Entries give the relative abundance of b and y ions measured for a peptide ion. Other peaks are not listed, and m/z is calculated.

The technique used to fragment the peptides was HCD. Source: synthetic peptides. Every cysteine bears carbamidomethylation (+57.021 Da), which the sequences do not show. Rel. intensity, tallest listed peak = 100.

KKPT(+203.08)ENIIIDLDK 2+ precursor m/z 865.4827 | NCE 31
[147.113] 30 <y1>
[257.197] 100 <b2>
[262.140] 42 <y2>
[375.224] 47 <y3>
[490.251] 42 <y4>
[603.335] 32 <y5>
[716.419] 17 <y6>
[737.388] 38 <y11²⁺>
[943.546] 12 <y8>
[1072.589] 14 <y9>
[1473.768] 42 <y11>

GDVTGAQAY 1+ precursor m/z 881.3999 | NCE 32
[182.081] 73 <y1>
[253.118] 14 <y2>
[272.124] 52 <b3>
[373.172] 37 <b4>
[381.177] 43 <y3>
[430.193] 50 <b5>
[501.230] 100 <b6>
[610.283] 16 <y6>
[629.289] 76 <b7>
[700.326] 69 <b8>

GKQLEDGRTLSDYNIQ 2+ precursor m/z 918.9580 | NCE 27
[147.076] 12 <y1>
[186.124] 11 <b2>
[260.160] 7 <y2>
[314.182] 8 <b3>
[374.203] 2 <y3>
[427.266] 6 <b4>
[537.267] 3 <y4>
[549.799] 1 <b10²⁺>
[556.309] 6 <b5>
[650.828] 11 <b12²⁺>
[671.336] 12 <b6>
[732.360] 15 <b13²⁺>
[789.381] 100 <b14²⁺>
[845.923] 75 <b15²⁺>
[884.458] 3 <b8>
[890.447] 2 <y15²⁺>
[985.506] 2 <b9>
[1098.590] 9 <b10>
[1166.580] 11 <y10>
[1185.622] 4 <b11>
[1281.607] 8 <y11>
[1300.649] 12 <b12>
[1410.650] 9 <y12>
[1463.713] 9 <b13>
[1523.734] 10 <y13>
[1577.755] 10 <b14>
[1651.792] 4 <y14>
[1690.839] 2 <b15>

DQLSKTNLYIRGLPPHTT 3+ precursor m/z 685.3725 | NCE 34
[120.066] 10 <y1>
[221.113] 24 <y2>
[244.093] 100 <b2>
[357.177] 11 <b3>
[358.172] 7 <y3>
[444.209] 4 <b4>
[455.225] 4 <y4>
[552.278] 22 <y5>
[572.304] 2 <b5>
[673.352] 6 <b6>
[691.383] 2 <y12²⁺>
[695.378] 8 <b12²⁺>
[741.907] 3 <y13²⁺>
[751.920] 48 <b13²⁺>
[800.446] 3 <b14²⁺>
[805.954] 2 <y14²⁺>
[848.973] 3 <b15²⁺>
[849.470] 7 <y15²⁺>
[878.484] 1 <y8>
[900.479] 2 <b8>
[906.012] 2 <y16²⁺>
[917.502] 2 <b16²⁺>
[991.568] 1 <y9>
[1154.632] 2 <y10>

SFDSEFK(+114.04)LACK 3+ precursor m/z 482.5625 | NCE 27
[147.113] 37 <y1>
[235.108] 41 <b2>
[307.143] 55 <y2>
[350.135] 23 <b3>
[367.205] 20 <y5²⁺>
[378.181] 76 <y3>
[440.739] 29 <y6²⁺>
[491.265] 100 <y4>
[505.260] 9 <y7²⁺>
[548.776] 27 <y8²⁺>
[566.209] 6 <b5>
[606.290] 91 <y9²⁺>
[679.824] 13 <y10²⁺>
[713.278] 5 <b6>
[733.403] 47 <y5>
[880.471] 47 <y6>
[955.416] 6 <b7>
[1009.514] 12 <y7>

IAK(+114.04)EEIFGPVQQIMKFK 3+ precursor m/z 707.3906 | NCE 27
[147.113] 19 <y1>
[185.128] 28 <b2>
[294.181] 14 <y2>
[422.276] 11 <y3>
[427.266] 44 <b3>
[553.317] 20 <y4>
[556.309] 16 <b4>
[559.823] 44 <y9²⁺>
[588.334] 43 <y10²⁺>
[661.868] 28 <y11²⁺>
[666.401] 17 <y5>
[685.352] 18 <b5>
[718.410] 20 <y12²⁺>
[782.931] 44 <y13²⁺>
[794.459] 23 <y6>
[798.436] 21 <b6>
[847.453] 89 <y14²⁺>
[922.518] 35 <y7>
[945.504] 22 <b7>
[968.522] 100 <y15²⁺>
[987.529] 13 <b16²⁺>
[1002.525] 28 <b8>
[1004.040] 86 <y16²⁺>
[1021.586] 12 <y8>
[1118.639] 17 <y9>
[1175.661] 24 <y10>

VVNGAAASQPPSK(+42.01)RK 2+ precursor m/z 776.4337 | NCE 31
[199.144] 10 <b2>
[370.208] 4 <b4>
[441.246] 8 <b5>
[512.283] 4 <b6>
[583.320] 4 <b7>
[620.344] 3 <y12²⁺>
[657.404] 8 <y5>
[677.365] 22 <y13²⁺>
[726.900] 4 <y14²⁺>
[754.457] 100 <y6>
[798.410] 4 <b9>
[882.516] 10 <y7>
[969.548] 37 <y8>
[1040.585] 27 <y9>
[1111.622] 33 <y10>
[1182.659] 4 <y11>
[1239.680] 11 <y12>
[1353.723] 13 <y13>

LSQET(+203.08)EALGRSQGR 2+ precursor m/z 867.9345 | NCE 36
[175.119] 50 <y1>
[232.140] 12 <y2>
[329.182] 10 <b3>
[360.199] 12 <y3>
[422.741] 83 <y8²⁺>
[447.231] 40 <y4>
[458.225] 10 <b4>
[639.326] 33 <y10²⁺>
[660.354] 16 <y6>
[844.475] 34 <y8>
[1375.670] 100 <b11>